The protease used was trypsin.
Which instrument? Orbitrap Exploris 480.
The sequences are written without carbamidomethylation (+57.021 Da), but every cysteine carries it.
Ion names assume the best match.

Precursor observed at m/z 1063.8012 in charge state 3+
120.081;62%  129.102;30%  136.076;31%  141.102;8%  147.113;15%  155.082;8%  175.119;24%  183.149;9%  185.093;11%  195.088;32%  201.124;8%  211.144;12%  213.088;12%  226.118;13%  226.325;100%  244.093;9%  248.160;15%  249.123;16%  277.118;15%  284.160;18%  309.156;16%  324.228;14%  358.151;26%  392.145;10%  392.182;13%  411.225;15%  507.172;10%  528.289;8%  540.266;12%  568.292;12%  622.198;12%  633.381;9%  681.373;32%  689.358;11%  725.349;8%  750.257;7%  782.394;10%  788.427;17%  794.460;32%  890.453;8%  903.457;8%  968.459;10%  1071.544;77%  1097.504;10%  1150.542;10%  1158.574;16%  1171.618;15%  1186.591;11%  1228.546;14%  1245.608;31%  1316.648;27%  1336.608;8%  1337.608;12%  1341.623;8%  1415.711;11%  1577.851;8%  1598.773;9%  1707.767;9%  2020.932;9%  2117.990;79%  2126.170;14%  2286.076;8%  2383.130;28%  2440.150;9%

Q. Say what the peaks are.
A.
m/z 147.11: y1
m/z 248.16: y2
m/z 411.23: y3
m/z 540.27: y4
m/z 782.39: y6
m/z 968.46: y8
m/z 1097.50: y9
m/z 1228.55: y10
m/z 1341.62: y11
m/z 2020.93: y17
m/z 2117.99: y18
m/z 2286.08: y20
m/z 2383.13: y21
m/z 2440.15: y22
m/z 277.12: b2
m/z 392.15: b3
m/z 507.17: b4
m/z 622.20: b5
m/z 750.26: b6
m/z 129.10: y1-H2O
m/z 249.12: a2
m/z 309.16: int. PPN
m/z 120.08: immonium F
m/z 136.08: immonium Y

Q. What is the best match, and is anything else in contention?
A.
1) FEDDDQGPPAPPNPFSHLMEGELEEYTK | 0.99

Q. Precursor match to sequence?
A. The deviation from the calculated m/z of 1063.8046 is -3.2 ppm.

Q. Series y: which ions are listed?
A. y1, y2, y3, y4, y6, y8, y9, y10, y11, y17, y18, y20, y21 and y22.